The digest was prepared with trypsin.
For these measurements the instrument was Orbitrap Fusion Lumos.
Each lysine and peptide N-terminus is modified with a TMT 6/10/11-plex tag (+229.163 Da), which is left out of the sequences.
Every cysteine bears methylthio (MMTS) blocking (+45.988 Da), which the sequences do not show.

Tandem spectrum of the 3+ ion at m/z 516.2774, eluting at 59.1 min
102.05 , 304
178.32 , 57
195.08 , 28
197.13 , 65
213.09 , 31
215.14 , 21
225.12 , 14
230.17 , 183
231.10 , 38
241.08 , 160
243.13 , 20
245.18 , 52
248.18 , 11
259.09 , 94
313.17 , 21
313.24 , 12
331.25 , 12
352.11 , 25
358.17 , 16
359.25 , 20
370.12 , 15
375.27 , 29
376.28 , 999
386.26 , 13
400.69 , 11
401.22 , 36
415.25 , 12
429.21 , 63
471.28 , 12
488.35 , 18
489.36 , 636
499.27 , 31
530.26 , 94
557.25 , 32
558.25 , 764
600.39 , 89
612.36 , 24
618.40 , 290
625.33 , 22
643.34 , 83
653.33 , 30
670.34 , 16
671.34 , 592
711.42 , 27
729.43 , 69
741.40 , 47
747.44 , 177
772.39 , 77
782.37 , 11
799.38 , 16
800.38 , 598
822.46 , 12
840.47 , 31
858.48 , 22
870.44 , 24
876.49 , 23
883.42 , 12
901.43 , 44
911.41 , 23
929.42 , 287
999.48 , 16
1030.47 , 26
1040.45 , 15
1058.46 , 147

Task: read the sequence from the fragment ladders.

For the precursor at m/z 516.2774 in charge state 3+, the neutral mass is 1545.810 Da.

For the y series, read from the C-terminus and start from water plus a proton (19.018):
y1 376.28: +357.26 = K(+229.16)
y2 489.36: +113.08 = L/I
y3 618.40: +129.04 = E
y4 747.44: +129.04 = E
y5 876.49: +129.05 = E
From the last y ion to the intact peptide (MH+): 670.33 = a stretch that the mass alone does not identify

b series, read from the N-terminus, starting from a proton (1.007):
b? 558.25: +557.24 = a stretch that the mass alone does not identify
b? 671.34: +113.09 = L/I
b? 800.38: +129.04 = E
b? 929.42: +129.04 = E
b? 1058.46: +129.04 = E
From the final b ion to the whole peptide (MH+ minus water): 470.35 = a gap consistent with K(+229.16) + L/I

Combined: (557.24 Da)LEEELK. These steps give only the mass of each gap. L is written for L/I.

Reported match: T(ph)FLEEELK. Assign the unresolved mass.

Gap 557.24 -> (tmt)-T(ph)F (557.245)
The whole peptide comes to 1545.810 Da, against 1545.810 measured.

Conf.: 99%
Assignments: y1+ at 376.28, y2+ at 489.36, y2++ at 245.18, y3+ at 618.40, y4+ at 747.44, y5+ at 876.49, b2+ at 558.25, b3+ at 671.34, b4+ at 800.38, b5+ at 929.42, b6+ at 1058.46, y1-NH3+ at 359.25, y3-H2O+ at 600.39, y4-H2O+ at 729.43, y5-H2O+ at 858.48, b3-H2O+ at 653.33, b4-H2O+ at 782.37, b5-H2O+ at 911.41, b6-H2O+ at 1040.45, a2+ at 530.26, a3+ at 643.34, a4+ at 772.39, a5+ at 901.43, a6+ at 1030.47, internal LE-CO at 215.14, internal LE-H2O at 225.12, internal EE-CO at 231.10, internal EE-H2O at 241.08, internal LE at 243.13, internal EE at 259.09, imm. E at 102.05, intact tag at 230.17